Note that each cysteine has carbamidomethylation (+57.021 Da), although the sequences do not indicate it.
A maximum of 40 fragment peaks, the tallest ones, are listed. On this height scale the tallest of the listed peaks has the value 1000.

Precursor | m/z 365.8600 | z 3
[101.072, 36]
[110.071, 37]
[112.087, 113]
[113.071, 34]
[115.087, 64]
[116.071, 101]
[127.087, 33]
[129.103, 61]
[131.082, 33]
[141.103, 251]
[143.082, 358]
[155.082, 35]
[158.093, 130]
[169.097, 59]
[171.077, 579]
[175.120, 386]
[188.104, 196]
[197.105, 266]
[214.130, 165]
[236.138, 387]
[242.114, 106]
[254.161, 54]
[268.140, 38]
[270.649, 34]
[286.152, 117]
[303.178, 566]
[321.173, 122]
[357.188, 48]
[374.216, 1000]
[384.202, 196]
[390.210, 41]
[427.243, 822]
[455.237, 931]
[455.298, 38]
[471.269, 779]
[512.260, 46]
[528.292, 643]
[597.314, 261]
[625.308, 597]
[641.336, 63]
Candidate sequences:
  GRSGPPPGSQR, probability 99%
Modified residues: none; Molecular formula: C44H74N18O15; Calculated monoisotopic mass: 1094.5581 Da; Mass error: +0.1 ppm; Source protein: Protein NCBP2AS2 (NCBP2AS2, Q69YL0); Protein positions: 83-93; Measured neutral mass: 1094.558 Da
Fragment matches: 455.24 -> b5; 427.24 -> a5; 303.18 -> y2; 175.12 -> y1; 197.11 -> b2-NH3; 214.13 -> b2; 158.09 -> y1-NH3; 321.17 -> y6(2+); 286.15 -> y2-NH3; 112.09 -> imm R-NH3; 242.11 -> int(SGP); 641.34 -> y6; 390.21 -> y3; 101.07 -> imm Q

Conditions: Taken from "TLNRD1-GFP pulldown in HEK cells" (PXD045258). The sample comes from Homo sapiens. Recorded for this sample: strain: HEK293T; material: cell lysate; genotype: transient expression of GFP-TLNRD1; treatment: GFP-TLNRD1 bait; medium: DMEM with 10% fetal bovine serum; extract: GFP-Trap pulldown. Proteins were subjected to digestion with trypsin. MS/MS on Orbitrap Fusion Lumos, fragmentation by HCD.